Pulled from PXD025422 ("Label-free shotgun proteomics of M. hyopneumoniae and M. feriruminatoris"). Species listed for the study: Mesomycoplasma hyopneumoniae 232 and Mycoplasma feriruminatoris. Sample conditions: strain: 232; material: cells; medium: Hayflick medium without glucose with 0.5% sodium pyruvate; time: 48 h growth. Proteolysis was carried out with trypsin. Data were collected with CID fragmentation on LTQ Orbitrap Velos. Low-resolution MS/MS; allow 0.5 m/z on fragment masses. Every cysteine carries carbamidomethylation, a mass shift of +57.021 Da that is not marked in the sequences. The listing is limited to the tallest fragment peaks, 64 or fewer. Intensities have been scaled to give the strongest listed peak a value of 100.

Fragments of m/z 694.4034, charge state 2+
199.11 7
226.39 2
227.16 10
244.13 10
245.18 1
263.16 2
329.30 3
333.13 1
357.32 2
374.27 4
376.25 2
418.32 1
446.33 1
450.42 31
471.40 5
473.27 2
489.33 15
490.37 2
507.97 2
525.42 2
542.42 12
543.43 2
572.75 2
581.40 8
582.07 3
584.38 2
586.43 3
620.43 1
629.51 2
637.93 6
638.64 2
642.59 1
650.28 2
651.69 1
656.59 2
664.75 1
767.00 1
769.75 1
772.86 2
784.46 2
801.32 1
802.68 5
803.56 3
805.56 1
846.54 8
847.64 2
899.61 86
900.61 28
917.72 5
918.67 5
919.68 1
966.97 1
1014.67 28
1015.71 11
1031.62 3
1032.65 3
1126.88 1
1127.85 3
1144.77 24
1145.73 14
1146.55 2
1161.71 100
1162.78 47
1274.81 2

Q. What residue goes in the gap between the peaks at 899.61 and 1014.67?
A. A gap of 115.06 fits aspartate (D), residue mass 115.03.

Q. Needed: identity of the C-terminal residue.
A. Lysine, written K.

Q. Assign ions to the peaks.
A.
244.13	y2
542.42	y5
802.68	y7
899.61	y8
450.42	y8^2
1014.67	y9
507.97	y9^2
1161.71	y10
581.40	y10^2
637.93	y11^2
227.16	b2
374.27	b3
489.33	b4
586.43	b5
846.54	b7
917.72	b8
1031.62	b9
1144.77	b10
525.42	y5-NH3
199.11	a2
490.37	b4 13C
543.43	y5 13C
803.56	y7 13C
847.64	b7 13C
900.61	y8 13C
1015.71	y9 13C
1145.73	b10 13C
1162.78	y10 13C

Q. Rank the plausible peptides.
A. IIFDPLFANIPK
Reliability: 0.99
Alternative assignments: n/a